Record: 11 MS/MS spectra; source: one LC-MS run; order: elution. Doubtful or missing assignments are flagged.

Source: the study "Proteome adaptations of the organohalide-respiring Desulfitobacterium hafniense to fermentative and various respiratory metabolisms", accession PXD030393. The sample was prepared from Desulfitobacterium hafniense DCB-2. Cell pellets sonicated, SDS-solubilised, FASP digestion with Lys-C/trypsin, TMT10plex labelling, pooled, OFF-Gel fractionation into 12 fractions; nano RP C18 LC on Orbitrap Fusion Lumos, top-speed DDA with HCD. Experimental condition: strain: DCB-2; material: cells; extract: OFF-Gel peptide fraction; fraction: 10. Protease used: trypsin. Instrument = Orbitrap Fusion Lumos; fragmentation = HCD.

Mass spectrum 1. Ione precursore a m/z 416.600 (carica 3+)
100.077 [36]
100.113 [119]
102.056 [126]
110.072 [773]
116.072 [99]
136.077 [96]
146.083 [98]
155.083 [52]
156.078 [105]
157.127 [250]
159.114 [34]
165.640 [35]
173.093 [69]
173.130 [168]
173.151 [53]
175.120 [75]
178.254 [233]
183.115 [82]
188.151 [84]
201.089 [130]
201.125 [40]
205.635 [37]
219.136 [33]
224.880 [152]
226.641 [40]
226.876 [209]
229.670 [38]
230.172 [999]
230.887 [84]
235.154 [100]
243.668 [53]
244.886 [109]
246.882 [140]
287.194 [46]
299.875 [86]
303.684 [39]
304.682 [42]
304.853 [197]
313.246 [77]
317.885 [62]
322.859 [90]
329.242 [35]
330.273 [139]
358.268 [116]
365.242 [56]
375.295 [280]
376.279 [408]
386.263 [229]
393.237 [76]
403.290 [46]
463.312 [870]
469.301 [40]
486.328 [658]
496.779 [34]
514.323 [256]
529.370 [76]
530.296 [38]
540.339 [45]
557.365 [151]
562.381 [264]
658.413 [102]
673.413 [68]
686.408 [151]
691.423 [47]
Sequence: K[TMT6plex]QAEVSK[TMT6plex]
Estimated probability: 50%
Close rivals: [TMT6plex]-KQAEVSK[TMT6plex] (prob. 25%)
Precursor neutral mass: 1246.778 Da
Ions assigned for the leading candidate:
- imm. E, 102.056
- intact tag, 230.172
- b2-NH3++, 235.154
- b2++, 243.668
- a1, 330.273
- y1-H2O, 358.268
- y1, 376.279
- y2, 463.312
- b2-NH3, 469.301
- b2, 486.328
- a3, 529.370
- b3-NH3, 540.339
- b3, 557.365
- y3, 562.381
- a4, 658.413
- y4-H2O, 673.413
- b4, 686.408
- y4, 691.423

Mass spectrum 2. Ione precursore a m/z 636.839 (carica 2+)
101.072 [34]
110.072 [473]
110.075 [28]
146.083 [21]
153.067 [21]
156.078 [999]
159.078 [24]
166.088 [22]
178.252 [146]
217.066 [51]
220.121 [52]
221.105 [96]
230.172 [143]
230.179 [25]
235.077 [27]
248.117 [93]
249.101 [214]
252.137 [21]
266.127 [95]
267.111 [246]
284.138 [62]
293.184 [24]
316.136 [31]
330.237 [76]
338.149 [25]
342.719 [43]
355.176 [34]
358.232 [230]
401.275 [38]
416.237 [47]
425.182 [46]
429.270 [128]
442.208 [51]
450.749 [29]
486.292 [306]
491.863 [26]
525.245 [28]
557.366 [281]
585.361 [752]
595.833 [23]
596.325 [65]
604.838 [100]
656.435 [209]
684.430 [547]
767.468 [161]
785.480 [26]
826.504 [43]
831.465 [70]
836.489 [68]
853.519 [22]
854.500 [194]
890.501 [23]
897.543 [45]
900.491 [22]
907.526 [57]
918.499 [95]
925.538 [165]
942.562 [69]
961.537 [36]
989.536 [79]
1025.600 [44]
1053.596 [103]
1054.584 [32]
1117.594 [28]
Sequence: [TMT6plex]-QAGVVM[Oxidation]SAQH
Estimated probability: 99%
Close rivals: nothing close
Elemental formula: C50[13C]4H90N15[15N]O17S
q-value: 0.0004
Precursor neutral mass: 1271.663 Da
Ions assigned:
- imm. Q, 101.072
- imm. H, 110.072
- y1, 156.078
- SA internal, 159.078
- M[Oxidation]S-H2O internal, 217.066
- intact tag, 230.172
- M[Oxidation]S internal, 235.077
- y2-H2O, 266.127
- y2-NH3, 267.111
- y2, 284.138
- a1, 330.237
- y3-NH3, 338.149
- y3, 355.176
- b1, 358.232
- a2, 401.275
- y4-NH3, 425.182
- b2, 429.270
- y4, 442.208
- b3, 486.292
- y5-CH4SO, 525.245
- a4, 557.366
- b4, 585.361
- parent-CH4SO++, 604.838
- a5, 656.435
- b5, 684.430
- b6-CH4SO, 767.468
- b6, 831.465
- b7-CH4SO, 854.500
- a7, 890.501
- b7-H2O, 900.491
- b7, 918.499
- b8-CH4SO, 925.538
- a8, 961.537
- b8, 989.536
- b9-CH4SO, 1053.596
- b9, 1117.594

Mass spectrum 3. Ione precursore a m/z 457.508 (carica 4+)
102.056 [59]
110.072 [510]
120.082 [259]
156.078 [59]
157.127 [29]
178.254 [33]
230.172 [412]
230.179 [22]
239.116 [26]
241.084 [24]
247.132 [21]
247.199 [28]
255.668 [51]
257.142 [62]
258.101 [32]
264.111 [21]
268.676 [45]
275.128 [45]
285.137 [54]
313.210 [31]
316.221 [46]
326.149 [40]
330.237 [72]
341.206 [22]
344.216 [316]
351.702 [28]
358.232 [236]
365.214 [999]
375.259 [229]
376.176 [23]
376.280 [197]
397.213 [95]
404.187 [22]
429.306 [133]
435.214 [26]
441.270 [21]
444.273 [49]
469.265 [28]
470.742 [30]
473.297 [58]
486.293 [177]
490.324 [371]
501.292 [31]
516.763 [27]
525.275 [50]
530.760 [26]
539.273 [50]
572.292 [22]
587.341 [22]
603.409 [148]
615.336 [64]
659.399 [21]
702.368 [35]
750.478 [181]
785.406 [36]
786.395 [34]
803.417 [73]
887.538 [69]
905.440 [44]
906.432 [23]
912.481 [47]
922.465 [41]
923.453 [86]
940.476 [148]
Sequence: [TMT6plex]-QQESTHHFLNK[TMT6plex]
Estimated probability: 99%
Close rivals: nothing close
Elemental formula: C75[13C]8H129N21[15N]2O23
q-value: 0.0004
Precursor neutral mass: 1826.003 Da
Ions assigned:
- imm. E, 102.056
- imm. H, 110.072
- imm. F, 120.082
- intact tag, 230.172
- TH internal, 239.116
- HH-CO internal, 247.132
- HF-CO internal, 257.142
- HH internal, 275.128
- HF internal, 285.137
- STH internal, 326.149
- a1, 330.237
- b1, 358.232
- THH internal, 376.176
- y1, 376.280
- y5++, 444.273
- b2-NH3, 469.265
- b6++, 470.742
- y2-NH3, 473.297
- b2, 486.293
- y2, 490.324
- b7-NH3++, 530.760
- b7++, 539.273
- a3, 587.341
- y3, 603.409
- b3, 615.336
- b4, 702.368
- y4, 750.478
- b5-H2O, 785.406
- b5-NH3, 786.395
- b5, 803.417
- y5, 887.538
- a6, 912.481
- b6-H2O, 922.465
- b6-NH3, 923.453
- b6, 940.476

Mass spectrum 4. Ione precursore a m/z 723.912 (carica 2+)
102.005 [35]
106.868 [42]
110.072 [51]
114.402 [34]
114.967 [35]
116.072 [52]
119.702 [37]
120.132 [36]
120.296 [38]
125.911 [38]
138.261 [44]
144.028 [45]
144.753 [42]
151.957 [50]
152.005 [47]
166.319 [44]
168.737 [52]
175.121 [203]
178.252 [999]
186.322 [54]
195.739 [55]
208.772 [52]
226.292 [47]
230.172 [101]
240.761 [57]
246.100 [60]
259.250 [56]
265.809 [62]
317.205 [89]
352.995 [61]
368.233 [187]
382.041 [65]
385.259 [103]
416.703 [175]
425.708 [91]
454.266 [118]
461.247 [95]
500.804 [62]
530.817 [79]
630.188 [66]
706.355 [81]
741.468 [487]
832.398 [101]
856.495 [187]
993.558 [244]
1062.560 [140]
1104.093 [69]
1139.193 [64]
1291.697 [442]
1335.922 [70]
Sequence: [TMT6plex]-SHHDGSVLPLR
Estimated probability: 99%
Close rivals: nothing close
Elemental formula: C60[13C]4H104N19[15N]O18
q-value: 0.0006
Precursor neutral mass: 1445.809 Da
Ions assigned:
- imm. H, 110.072
- y1, 175.121
- intact tag, 230.172
- b1, 317.205
- y3-NH3, 368.233
- y3, 385.259
- b6-H2O++, 416.703
- b6++, 425.708
- b2, 454.266
- b4, 706.355
- y7, 741.468
- b6-H2O, 832.398
- y8, 856.495
- y9, 993.558
- b8, 1062.560

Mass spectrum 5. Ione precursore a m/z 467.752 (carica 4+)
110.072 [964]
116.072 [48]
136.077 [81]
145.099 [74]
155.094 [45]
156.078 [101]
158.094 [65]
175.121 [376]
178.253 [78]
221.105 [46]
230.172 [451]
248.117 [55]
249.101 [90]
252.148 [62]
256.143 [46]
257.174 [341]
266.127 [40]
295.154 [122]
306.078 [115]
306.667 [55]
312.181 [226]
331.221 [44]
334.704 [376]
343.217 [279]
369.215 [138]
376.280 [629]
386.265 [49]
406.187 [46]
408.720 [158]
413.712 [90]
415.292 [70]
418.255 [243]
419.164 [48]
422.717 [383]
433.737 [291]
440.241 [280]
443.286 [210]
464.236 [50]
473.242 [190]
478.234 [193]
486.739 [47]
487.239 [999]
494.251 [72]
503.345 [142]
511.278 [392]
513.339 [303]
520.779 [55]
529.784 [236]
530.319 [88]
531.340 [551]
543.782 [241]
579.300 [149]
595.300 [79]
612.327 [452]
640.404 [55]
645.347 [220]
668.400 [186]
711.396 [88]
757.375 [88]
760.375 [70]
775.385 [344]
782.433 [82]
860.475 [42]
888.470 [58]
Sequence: unidentified
Precursor neutral mass: 1866.979 Da

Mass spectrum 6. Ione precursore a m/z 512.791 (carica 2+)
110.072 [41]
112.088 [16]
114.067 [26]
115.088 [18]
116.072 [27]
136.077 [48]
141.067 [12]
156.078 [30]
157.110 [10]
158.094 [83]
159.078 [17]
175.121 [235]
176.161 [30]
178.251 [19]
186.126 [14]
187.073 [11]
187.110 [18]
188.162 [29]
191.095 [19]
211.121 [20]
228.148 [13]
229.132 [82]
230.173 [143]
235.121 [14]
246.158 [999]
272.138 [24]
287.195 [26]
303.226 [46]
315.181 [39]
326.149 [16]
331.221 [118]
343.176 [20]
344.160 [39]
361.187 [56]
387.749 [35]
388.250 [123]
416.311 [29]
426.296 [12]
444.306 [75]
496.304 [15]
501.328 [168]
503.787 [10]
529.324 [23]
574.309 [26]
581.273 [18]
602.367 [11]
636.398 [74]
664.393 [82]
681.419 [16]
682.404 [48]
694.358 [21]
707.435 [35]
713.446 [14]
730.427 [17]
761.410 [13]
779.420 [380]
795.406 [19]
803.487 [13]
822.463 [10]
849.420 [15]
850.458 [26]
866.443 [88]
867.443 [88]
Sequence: [TMT6plex]-TLGYN[Deamidated]AR
Estimated probability: 99%
Close rivals: nothing close
Elemental formula: C42[13C]4H74N11[15N]O14
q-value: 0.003
Precursor neutral mass: 1023.567 Da
Ions assigned:
- imm. R-NH3, 112.088
- imm. Y, 136.077
- y1-H2O, 157.110
- y1-NH3, 158.094
- N[Deamidated]A-CO internal, 159.078
- y1, 175.121
- N[Deamidated]A internal, 187.073
- y2-H2O, 228.148
- y2-NH3, 229.132
- intact tag, 230.173
- y2, 246.158
- a1, 303.226
- b1, 331.221
- y3-H2O, 343.176
- y3-NH3, 344.160
- y3, 361.187
- a2, 416.311
- b2-H2O, 426.296
- b2, 444.306
- b3, 501.328
- parent-H2O++, 503.787
- y5, 581.273
- a4, 636.398
- b4, 664.393
- y6, 694.358
- b5-H2O, 761.410
- b5, 779.420
- a6, 822.463
- b6, 850.458

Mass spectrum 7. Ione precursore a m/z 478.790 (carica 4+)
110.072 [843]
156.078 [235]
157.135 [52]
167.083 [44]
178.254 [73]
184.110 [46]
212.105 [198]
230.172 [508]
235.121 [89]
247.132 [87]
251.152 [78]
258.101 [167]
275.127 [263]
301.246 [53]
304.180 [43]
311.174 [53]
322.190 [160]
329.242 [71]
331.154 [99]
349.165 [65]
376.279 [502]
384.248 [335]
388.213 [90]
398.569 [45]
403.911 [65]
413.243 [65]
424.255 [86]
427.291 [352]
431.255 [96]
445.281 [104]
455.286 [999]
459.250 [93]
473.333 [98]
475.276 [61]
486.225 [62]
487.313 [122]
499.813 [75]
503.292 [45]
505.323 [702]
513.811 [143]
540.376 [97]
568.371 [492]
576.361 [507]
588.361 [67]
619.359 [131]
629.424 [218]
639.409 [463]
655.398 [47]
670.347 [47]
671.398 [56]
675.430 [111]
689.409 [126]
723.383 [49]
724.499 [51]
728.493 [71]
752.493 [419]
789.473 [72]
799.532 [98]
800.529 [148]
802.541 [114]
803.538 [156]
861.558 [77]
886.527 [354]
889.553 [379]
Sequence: [TMT6plex]-PGAIAIHHPNVAEK[TMT6plex]
Estimated probability: 99%
Close rivals: nothing close
Elemental formula: C81[13C]8H144N22[15N]2O22
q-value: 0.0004
Precursor neutral mass: 1911.131 Da
Ions assigned:
- imm. H, 110.072
- PN-CO internal, 184.110
- PN internal, 212.105
- intact tag, 230.172
- HP internal, 235.121
- HH-CO internal, 247.132
- IH internal, 251.152
- HH internal, 275.127
- PNV internal, 311.174
- AIH internal, 322.190
- HPN internal, 349.165
- y1, 376.279
- b2, 384.248
- IHH internal, 388.213
- b10+++, 413.243
- a3, 427.291
- b7++, 445.281
- b3, 455.286
- AIHH internal, 459.250
- HHPN internal, 486.225
- y2-H2O, 487.313
- y7-H2O++, 503.292
- y2, 505.323
- b8++, 513.811
- a4, 540.376
- b4, 568.371
- y3, 576.361
- b10++, 619.359
- b5, 639.409
- y4, 675.430
- a6, 724.499
- b6, 752.493
- y5, 789.473
- a7, 861.558
- y6, 886.527
- b7, 889.553

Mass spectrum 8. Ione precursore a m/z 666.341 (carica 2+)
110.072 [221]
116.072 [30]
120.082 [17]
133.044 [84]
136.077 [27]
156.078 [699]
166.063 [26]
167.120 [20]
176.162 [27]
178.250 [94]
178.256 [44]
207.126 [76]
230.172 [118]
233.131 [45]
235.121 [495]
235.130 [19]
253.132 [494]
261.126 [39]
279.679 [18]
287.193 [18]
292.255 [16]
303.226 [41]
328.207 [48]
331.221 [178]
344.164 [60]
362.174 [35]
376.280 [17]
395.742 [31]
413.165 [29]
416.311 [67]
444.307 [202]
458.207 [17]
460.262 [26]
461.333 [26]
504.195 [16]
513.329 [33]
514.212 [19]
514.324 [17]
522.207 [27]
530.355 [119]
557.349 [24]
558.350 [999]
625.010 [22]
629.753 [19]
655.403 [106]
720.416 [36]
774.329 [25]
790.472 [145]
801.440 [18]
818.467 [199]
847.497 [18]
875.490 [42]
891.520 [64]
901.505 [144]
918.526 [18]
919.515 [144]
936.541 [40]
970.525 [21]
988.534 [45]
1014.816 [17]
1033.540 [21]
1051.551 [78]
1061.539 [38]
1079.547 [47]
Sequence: [TMT6plex]-TLNPYTC[Carbamidomethyl]PH
Estimated probability: 99%
Close rivals: nothing close
Elemental formula: C56[13C]4H91N14[15N]O17S
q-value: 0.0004
Precursor neutral mass: 1330.667 Da
Ions assigned:
- imm. H, 110.072
- imm. C(cam), 133.044
- imm. Y, 136.077
- y1, 156.078
- intact tag, 230.172
- PY-CO internal, 233.131
- y2-H2O, 235.121
- y2, 253.132
- PY internal, 261.126
- a1, 303.226
- b1, 331.221
- PYT-H2O internal, 344.164
- PYT internal, 362.174
- y3, 413.165
- a2, 416.311
- b2, 444.307
- y4, 514.212
- PYTC[Carbamidomethyl] internal, 522.207
- a3, 530.355
- b3, 558.350
- b4, 655.403
- y6, 774.329
- a5, 790.472
- b5-NH3, 801.440
- b5, 818.467
- a6, 891.520
- b6-H2O, 901.505
- b6, 919.515
- a7, 1051.551
- b7-H2O, 1061.539
- b7, 1079.547

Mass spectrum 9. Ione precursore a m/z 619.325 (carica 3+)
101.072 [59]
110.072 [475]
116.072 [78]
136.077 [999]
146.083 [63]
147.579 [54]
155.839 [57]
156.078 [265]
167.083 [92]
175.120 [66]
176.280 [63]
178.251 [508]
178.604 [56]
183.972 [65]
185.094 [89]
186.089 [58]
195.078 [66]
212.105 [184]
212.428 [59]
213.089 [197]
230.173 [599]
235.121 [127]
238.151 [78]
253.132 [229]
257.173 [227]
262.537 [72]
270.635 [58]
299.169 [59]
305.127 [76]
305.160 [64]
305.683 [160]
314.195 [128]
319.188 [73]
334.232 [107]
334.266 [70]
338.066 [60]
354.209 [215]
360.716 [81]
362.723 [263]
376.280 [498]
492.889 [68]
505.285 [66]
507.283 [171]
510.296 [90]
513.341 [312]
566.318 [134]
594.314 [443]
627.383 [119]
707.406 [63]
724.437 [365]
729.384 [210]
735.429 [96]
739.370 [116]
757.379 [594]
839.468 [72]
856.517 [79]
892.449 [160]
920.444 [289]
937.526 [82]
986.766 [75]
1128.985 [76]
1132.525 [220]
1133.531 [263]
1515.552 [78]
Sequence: [TMT6plex]-SW[Trp->Kynurenin]SYYPDPNHK[TMT6plex]
Estimated probability: 90%
Close rivals: nothing close
Elemental formula: C80[13C]8H124N18[15N]2O24
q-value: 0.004
Precursor neutral mass: 1854.953 Da
Ions assigned:
- imm. H, 110.072
- imm. Y, 136.077
- PD-CO internal, 185.094
- PN internal, 212.105
- PD internal, 213.089
- intact tag, 230.173
- y2++, 257.173
- y3-NH3++, 305.683
- y3++, 314.195
- y4-NH3++, 354.209
- y4++, 362.723
- y1, 376.280
- b2, 507.283
- y2, 513.341
- a3, 566.318
- b3, 594.314
- y3, 627.383
- y4-NH3, 707.406
- y4, 724.437
- a4, 729.384
- b4-H2O, 739.370
- b4, 757.379
- y5, 839.468
- a5, 892.449
- b5, 920.444
- b7, 1132.525
- b7 isotope, 1133.531

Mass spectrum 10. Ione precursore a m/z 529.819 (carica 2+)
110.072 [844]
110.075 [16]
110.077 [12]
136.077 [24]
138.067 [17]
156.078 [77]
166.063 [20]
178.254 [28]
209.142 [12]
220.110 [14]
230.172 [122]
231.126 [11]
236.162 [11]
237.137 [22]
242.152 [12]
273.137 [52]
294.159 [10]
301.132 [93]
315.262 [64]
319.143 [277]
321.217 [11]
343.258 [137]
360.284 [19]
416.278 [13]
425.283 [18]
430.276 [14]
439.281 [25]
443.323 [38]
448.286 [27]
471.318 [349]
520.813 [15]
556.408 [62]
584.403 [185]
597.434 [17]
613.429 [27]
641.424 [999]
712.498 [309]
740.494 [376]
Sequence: [TMT6plex]-LQLGVHY
Estimated probability: 98%
Close rivals: nothing close
Elemental formula: C47[13C]4H80N11[15N]O12
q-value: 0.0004
Precursor neutral mass: 1057.623 Da
Ions assigned:
- imm. H, 110.072
- imm. Y, 136.077
- VH-CO internal, 209.142
- intact tag, 230.172
- VH internal, 237.137
- QL internal, 242.152
- GVH internal, 294.159
- y2-H2O, 301.132
- a1, 315.262
- y2, 319.143
- b1, 343.258
- b6-H2O++, 430.276
- b6++, 439.281
- a2, 443.323
- b2, 471.318
- parent-H2O++, 520.813
- a3, 556.408
- b3, 584.403
- a4, 613.429
- b4, 641.424
- a5, 712.498
- b5, 740.494

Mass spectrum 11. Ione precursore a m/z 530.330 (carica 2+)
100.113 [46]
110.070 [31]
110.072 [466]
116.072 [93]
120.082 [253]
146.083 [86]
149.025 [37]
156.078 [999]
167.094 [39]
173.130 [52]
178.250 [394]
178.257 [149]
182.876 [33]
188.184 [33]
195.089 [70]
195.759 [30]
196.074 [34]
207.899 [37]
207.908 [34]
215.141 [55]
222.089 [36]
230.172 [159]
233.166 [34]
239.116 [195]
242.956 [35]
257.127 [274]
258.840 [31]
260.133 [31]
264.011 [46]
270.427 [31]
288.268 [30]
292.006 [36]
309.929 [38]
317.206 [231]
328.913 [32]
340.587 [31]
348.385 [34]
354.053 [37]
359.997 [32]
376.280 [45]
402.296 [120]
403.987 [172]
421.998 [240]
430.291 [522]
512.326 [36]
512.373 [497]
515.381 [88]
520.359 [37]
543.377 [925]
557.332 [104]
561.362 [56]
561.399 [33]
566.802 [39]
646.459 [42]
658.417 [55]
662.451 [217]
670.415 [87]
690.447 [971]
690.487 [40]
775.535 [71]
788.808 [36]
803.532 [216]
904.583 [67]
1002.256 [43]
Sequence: [TMT6plex]-SILFITH
Estimated probability: 98%
Close rivals: nothing close
Elemental formula: C48[13C]4H83N10[15N]O12
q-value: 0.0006
Precursor neutral mass: 1058.645 Da
Ions assigned:
- imm. H, 110.072
- imm. F, 120.082
- y1, 156.078
- IT internal, 215.141
- intact tag, 230.172
- y2-H2O, 239.116
- y2, 257.127
- b1, 317.206
- a2, 402.296
- b2, 430.291
- a3, 515.381
- b3, 543.377
- a4, 662.451
- b4, 690.447
- a5, 775.535
- b5, 803.532
- b6, 904.583